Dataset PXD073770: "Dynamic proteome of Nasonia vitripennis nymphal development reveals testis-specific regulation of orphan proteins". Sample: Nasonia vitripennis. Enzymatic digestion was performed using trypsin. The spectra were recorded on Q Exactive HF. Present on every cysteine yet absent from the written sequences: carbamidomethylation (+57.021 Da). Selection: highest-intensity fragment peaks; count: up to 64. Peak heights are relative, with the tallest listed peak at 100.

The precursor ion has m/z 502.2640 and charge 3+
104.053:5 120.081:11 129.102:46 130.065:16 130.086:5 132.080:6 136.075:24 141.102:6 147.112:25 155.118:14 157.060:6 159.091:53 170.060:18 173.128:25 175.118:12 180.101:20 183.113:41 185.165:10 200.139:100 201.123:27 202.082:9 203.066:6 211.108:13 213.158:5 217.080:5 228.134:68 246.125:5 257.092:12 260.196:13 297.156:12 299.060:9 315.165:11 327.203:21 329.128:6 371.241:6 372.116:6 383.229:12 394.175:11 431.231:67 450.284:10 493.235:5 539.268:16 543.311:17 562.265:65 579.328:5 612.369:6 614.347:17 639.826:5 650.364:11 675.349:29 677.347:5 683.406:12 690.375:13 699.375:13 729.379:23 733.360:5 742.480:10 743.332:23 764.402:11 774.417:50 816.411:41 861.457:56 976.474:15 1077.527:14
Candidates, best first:
1. LNSLTDPNAEFRK - 0.99
Molecular formula: C65H105N19O22
Calculated monoisotopic mass: 1503.7682 Da
Intensity explained: 40%
Backbone bonds with an ion: 10 of 12
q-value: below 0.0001
Residues the ladder does not order: L1-N2, F11-R12
Peaks accounted for:
ion	m/z
a2	200.139
b2	228.134
y7++	431.231
y7	861.457
y1-H2O	129.102
y1	147.112
y9++	539.268
y8	976.474
y9	1077.527
b2-NH3	211.108
b3-H2O	297.156
y5	650.364
b3	315.165
imm. F	120.081
y6	764.402
y3	450.284
y4	579.328
y1-NH3	130.086